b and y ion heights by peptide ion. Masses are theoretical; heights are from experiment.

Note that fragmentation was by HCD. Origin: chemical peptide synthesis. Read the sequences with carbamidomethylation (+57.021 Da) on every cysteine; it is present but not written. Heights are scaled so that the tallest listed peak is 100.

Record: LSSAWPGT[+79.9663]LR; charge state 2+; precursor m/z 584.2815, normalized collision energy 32
175.119, 17 (y1)
201.123, 21 (b2)
288.203, 21 (y2)
312.149, 5 (y5^2)
359.193, 7 (b4)
405.189, 11 (y6^2)
526.238, 5 (y4)
545.272, 11 (b5)
623.291, 100 (y5)
809.371, 16 (y6)
880.408, 5 (y7)
967.440, 14 (y8)
1054.472, 8 (y9)

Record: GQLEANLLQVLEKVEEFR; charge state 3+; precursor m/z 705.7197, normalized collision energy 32
175.119, 5 (y1)
186.087, 100 (b2)
299.171, 25 (b3)
322.187, 17 (y2)
404.222, 2 (y6^2)
428.214, 10 (b4)
451.230, 5 (y3)
525.285, 2 (y8^2)
574.819, 3 (y9^2)
580.273, 6 (y4)
638.848, 5 (y10^2)
679.341, 6 (y5)
695.390, 11 (y11^2)
751.932, 6 (y12^2)
807.436, 6 (y6)
808.954, 8 (y13^2)
844.473, 17 (y14^2)
908.994, 15 (y15^2)
936.479, 7 (y7)
965.536, 15 (y16^2)
1049.563, 10 (y8)
1148.631, 8 (y9)
1276.690, 7 (y10)

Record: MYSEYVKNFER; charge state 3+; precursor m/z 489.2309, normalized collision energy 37
175.119, 41 (y1)
226.119, 15 (y3^2)
295.111, 4 (b2)
304.162, 7 (y2)
347.188, 10 (y5^2)
382.143, 2 (b3)
396.722, 5 (y6^2)
451.230, 21 (y3)
478.253, 16 (y7^2)
542.775, 2 (y8^2)
565.273, 72 (y4)
586.291, 19 (y9^2)
667.822, 5 (y10^2)
693.368, 100 (y5)
792.436, 61 (y6)
955.500, 47 (y7)
1084.542, 14 (y8)
1171.574, 11 (y9)

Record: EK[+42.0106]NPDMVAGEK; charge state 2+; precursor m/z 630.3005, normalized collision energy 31
147.113, 7 (y1)
276.155, 1 (y2)
300.155, 23 (b2)
333.177, 13 (y3)
404.214, 28 (y4)
414.198, 8 (b3)
423.705, 13 (y8^2)
480.726, 1 (y9^2)
503.282, 12 (y5)
557.248, 4 (b10^2)
634.323, 17 (y6)
749.350, 14 (y7)
846.403, 100 (y8)
960.445, 53 (y9)

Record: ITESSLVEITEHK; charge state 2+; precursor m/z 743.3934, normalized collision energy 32
147.113, 12 (y1)
215.139, 66 (b2)
284.172, 74 (y2)
344.182, 11 (b3)
413.214, 25 (y3)
428.232, 3 (y7^2)
431.214, 8 (b4)
484.774, 2 (y8^2)
514.262, 67 (y4)
518.246, 14 (b5)
528.290, 4 (y9^2)
571.806, 11 (y10^2)
627.346, 52 (y5)
631.330, 6 (b6)
636.328, 9 (y11^2)
686.851, 18 (y12^2)
730.398, 3 (b7)
756.389, 91 (y6)
855.457, 100 (y7)
859.441, 5 (b8)
968.541, 37 (y8)
1055.573, 40 (y9)
1142.605, 63 (y10)
1271.648, 48 (y11)
1372.695, 18 (y12)

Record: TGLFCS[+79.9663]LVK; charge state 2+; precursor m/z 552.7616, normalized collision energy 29
147.113, 28 (y1)
159.076, 35 (b2)
246.181, 9 (y2)
272.160, 35 (b3)
359.265, 6 (y3)
417.185, 13 (y6^2)
419.229, 5 (b4)
473.727, 11 (y7^2)
526.264, 8 (y4)
686.294, 27 (y5)
833.363, 100 (y6)
946.447, 21 (y7)
1003.468, 21 (y8)

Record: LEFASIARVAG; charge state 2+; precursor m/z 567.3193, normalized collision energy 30
147.076, 5 (y2)
243.134, 94 (b2)
390.202, 20 (b3)
402.246, 7 (y4)
444.751, 7 (b8^2)
446.256, 1 (y9^2)
461.239, 4 (b4)
473.283, 34 (y5)
494.285, 1 (b9^2)
548.271, 2 (b5)
586.367, 22 (y6)
673.399, 84 (y7)
744.436, 57 (y8)
888.494, 4 (b8)
891.505, 100 (y9)
987.562, 3 (b9)
1020.547, 12 (y10)

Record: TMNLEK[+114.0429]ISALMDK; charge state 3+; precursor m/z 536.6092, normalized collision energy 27
147.113, 6 (y1)
233.095, 21 (b2)
253.636, 1 (y4^2)
262.140, 12 (y2)
289.154, 1 (y5^2)
332.670, 4 (y6^2)
347.138, 13 (b3)
389.212, 3 (y7^2)
393.180, 17 (y3)
416.205, 5 (b6^2)
460.222, 9 (b4)
472.747, 2 (b7^2)
506.264, 21 (y4)
510.281, 14 (y8^2)
516.263, 3 (b8^2)
551.782, 1 (b9^2)
574.803, 8 (y9^2)
577.301, 28 (y5)
589.265, 10 (b5)
631.345, 23 (y10^2)
664.333, 100 (y6)
688.366, 46 (y11^2)
753.886, 13 (y12^2)
777.417, 34 (y7)
831.403, 17 (b6)
944.487, 3 (b7)
1019.555, 8 (y8)
1148.598, 8 (y9)

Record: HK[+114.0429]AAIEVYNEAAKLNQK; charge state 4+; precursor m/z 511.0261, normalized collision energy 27
147.113, 7 (y1)
261.643, 7 (b4^2)
275.171, 2 (y2)
318.185, 8 (b5^2)
380.204, 3 (b2)
382.706, 14 (b6^2)
389.214, 5 (y3)
393.544, 7 (y10^3)
426.566, 5 (y11^3)
432.240, 5 (b7^2)
451.259, 8 (y8^2)
502.298, 7 (y4)
507.275, 3 (y13^3)
508.280, 34 (y9^2)
513.772, 2 (b8^2)
522.278, 29 (b4)
589.812, 100 (y10^2)
630.393, 5 (y5)
635.362, 23 (b5)
639.346, 81 (y11^2)
701.430, 8 (y6)
703.867, 75 (y12^2)
706.352, 2 (b12^2)
760.409, 9 (y13^2)
764.405, 25 (b6)
772.468, 9 (y7)
863.473, 5 (b7)
901.510, 7 (y8)
1015.553, 7 (y9)

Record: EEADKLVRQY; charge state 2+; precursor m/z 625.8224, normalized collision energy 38
182.081, 8 (y1)
259.092, 47 (b2)
310.140, 8 (y2)
330.130, 4 (b3)
403.748, 16 (y6^2)
445.157, 2 (b4)
461.261, 7 (y7^2)
466.241, 52 (y3)
471.256, 6 (b8^2)
496.780, 9 (y8^2)
535.285, 9 (b9^2)
561.301, 5 (y9^2)
565.309, 88 (y4)
573.251, 1 (b5)
678.393, 100 (y5)
686.336, 4 (b6)
785.404, 1 (b7)
806.488, 51 (y6)
921.515, 31 (y7)
941.505, 2 (b8)
992.552, 32 (y8)
1121.595, 3 (y9)

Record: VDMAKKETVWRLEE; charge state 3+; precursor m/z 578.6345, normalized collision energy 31
148.060, 15 (y1)
215.103, 38 (b2)
277.103, 1 (y2)
346.143, 5 (b3)
366.687, 2 (y5^2)
390.187, 1 (y3)
401.710, 4 (b7^2)
416.222, 2 (y6^2)
417.180, 2 (b4)
452.234, 3 (b8^2)
501.768, 3 (b9^2)
546.288, 17 (y4)
595.314, 9 (y9^2)
659.362, 18 (y10^2)
672.858, 4 (b11^2)
673.370, 5 (b6)
694.880, 33 (y11^2)
729.400, 4 (b12^2)
732.367, 54 (y5)
760.401, 69 (y12^2)
793.922, 9 (b13^2)
802.413, 3 (b7)
817.914, 100 (y13^2)
831.436, 12 (y6)
903.460, 6 (b8)
932.484, 10 (y7)
1061.526, 12 (y8)
1189.621, 8 (y9)

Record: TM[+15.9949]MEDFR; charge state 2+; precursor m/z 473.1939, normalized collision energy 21
175.119, 2 (y1)
249.090, 54 (b2)
322.187, 49 (y2)
349.152, 1 (y5^2)
380.131, 7 (b3)
422.670, 17 (y6^2)
437.214, 9 (y3)
509.173, 3 (b4)
566.257, 20 (y4)
624.200, 20 (b5)
697.297, 100 (y5)
844.333, 6 (y6)

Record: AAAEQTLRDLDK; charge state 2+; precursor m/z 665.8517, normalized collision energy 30
143.081, 36 (b2)
147.113, 48 (y1)
214.119, 38 (b3)
262.140, 49 (y2)
343.161, 31 (b4)
490.251, 20 (y4)
494.775, 17 (y8^2)
559.296, 41 (y9^2)
572.267, 10 (b6)
594.815, 100 (y10^2)
630.333, 49 (y11^2)
646.352, 21 (y5)
759.436, 21 (y6)
841.453, 9 (b8)
860.484, 42 (y7)
956.480, 45 (b9)
988.542, 37 (y8)
1069.564, 29 (b10)
1117.585, 28 (y9)
1184.591, 60 (b11)
1188.622, 16 (y10)

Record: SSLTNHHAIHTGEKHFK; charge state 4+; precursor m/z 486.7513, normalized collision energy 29
147.113, 6 (y1)
175.071, 27 (b2)
294.181, 10 (y2)
389.203, 1 (b4)
423.727, 8 (y7^2)
431.240, 7 (y3)
435.567, 5 (y11^3)
481.246, 9 (b9^2)
492.257, 11 (y8^2)
519.267, 12 (y13^3)
548.799, 3 (y9^2)
549.776, 3 (b10^2)
550.941, 2 (b15^3)
552.950, 71 (y14^3)
559.335, 3 (y4)
584.317, 7 (y10^2)
590.645, 100 (y15^3)
599.964, 3 (b16^3)
600.299, 5 (b11^2)
619.655, 46 (y16^3)
652.847, 15 (y11^2)
721.376, 8 (y12^2)
745.399, 7 (y6)
757.379, 2 (b14^2)
778.397, 6 (y13^2)
828.921, 7 (y14^2)
846.447, 9 (y7)
983.506, 3 (y8)